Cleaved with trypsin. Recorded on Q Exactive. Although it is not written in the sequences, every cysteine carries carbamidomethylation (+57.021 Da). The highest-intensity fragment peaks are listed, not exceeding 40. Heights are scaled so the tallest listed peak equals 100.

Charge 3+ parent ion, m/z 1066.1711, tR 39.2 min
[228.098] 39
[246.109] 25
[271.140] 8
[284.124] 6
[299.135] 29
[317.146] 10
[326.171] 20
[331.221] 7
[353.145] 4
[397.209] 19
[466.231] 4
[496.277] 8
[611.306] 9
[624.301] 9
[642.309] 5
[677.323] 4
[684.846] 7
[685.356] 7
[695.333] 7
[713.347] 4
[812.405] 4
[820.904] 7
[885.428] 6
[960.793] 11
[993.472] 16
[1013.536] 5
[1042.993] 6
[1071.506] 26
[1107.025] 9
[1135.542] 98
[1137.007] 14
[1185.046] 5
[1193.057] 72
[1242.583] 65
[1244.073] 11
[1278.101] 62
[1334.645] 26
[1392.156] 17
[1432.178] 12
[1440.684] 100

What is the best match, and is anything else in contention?
#1 TGSAPDLAVDGAGVSEEQGSPEEAGLSPQERR (prob. 99%)

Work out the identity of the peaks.
331.221 is y2+; 684.846 is y12++; 820.904 is y15++; 885.428 is y16++; 1042.993 is y19++; 1071.506 is y20++; 1107.025 is y21++; 1135.542 is y22++; 1193.057 is y23++; 1242.583 is y24++; 1278.101 is y25++; 1334.645 is y26++; 1392.156 is y27++; 1440.684 is y28++; 246.109 is b3+; 317.146 is b4+; 642.309 is b7+; 713.347 is b8+; 1432.178 is y28-NH3++; 228.098 is b3-H2O+; 299.135 is b4-H2O+; 624.301 is b7-H2O+; 695.333 is b8-H2O+; 685.356 is a8+; 284.124 is int(APD); 326.171 is int(PDL); 397.209 is int(APDL); 496.277 is int(PDLAV); 611.306 is int(PDLAVD)

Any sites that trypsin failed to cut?
1 found, after R31.

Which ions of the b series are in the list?
b3, b4, b7 and b8.

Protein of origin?
R3H domain-containing protein (FRAAL6880, Q0RAN8), residues 2 to 33.